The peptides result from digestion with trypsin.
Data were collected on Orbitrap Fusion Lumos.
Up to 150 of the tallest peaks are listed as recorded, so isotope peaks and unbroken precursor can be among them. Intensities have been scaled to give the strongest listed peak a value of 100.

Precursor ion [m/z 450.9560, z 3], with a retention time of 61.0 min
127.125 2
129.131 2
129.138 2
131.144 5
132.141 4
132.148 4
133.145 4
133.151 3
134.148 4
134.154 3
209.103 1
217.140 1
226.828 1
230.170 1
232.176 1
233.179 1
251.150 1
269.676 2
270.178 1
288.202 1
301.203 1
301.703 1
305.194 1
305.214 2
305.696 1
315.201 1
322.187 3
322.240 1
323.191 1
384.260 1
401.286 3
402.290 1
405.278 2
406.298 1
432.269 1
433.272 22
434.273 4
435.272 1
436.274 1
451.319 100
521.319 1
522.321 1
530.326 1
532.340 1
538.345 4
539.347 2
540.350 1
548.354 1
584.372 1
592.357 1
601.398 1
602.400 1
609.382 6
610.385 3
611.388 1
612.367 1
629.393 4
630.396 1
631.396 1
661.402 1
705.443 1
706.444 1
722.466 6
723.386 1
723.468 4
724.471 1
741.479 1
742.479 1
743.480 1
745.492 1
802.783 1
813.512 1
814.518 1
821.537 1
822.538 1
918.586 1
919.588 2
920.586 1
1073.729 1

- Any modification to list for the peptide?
  Yes, record a TMTpro tag on the N-terminus.

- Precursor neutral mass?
  That works out to 1349.846 Da: (m/z − 1.00728) × 3.

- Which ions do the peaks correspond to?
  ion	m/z
reporter	127.125
reporter	129.131
reporter	129.138
reporter	131.144
reporter	132.141
reporter	132.148
reporter	133.145
reporter	133.151
reporter	134.148
reporter	134.154
int. AH	209.103
int. HL	251.150
y4^2	269.676
y4^2+i	270.178
y2	288.202
y5^2	305.194
whole tag	305.214
y5^2+i	305.696
int. IAH	322.187
int. IAH+i	323.191
y3-NH3	384.260
y3	401.286
y3+i	402.290
a1	405.278
b1	433.272
b1+i	434.273
int. IAHL	435.272
int. IAHL+i	436.274
y4-NH3	521.319
y4-NH3+i	522.321
b2	530.326
y4	538.345
y4+i	539.347
y4+2i	540.350
y5-NH3	592.357
a3	601.398
a3+i	602.400
y5	609.382
y5+i	610.385
y5+2i	611.388
b3-NH3	612.367
b3	629.393
b3+i	630.396
int. PVIAHL	631.396
y6-NH3	705.443
y6-NH3+i	706.444
y6	722.466
y6+i	723.468
y6+2i	724.471
b4	742.479
b4+i	743.480
b5	813.512
b5+i	814.518
y7	821.537
y7+i	822.538
y8	918.586

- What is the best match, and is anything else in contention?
  (+304.21)-QPVIAHLIR [99%]

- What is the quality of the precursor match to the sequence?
  The m/z calculates to 450.9562, so the error is -0.5 ppm.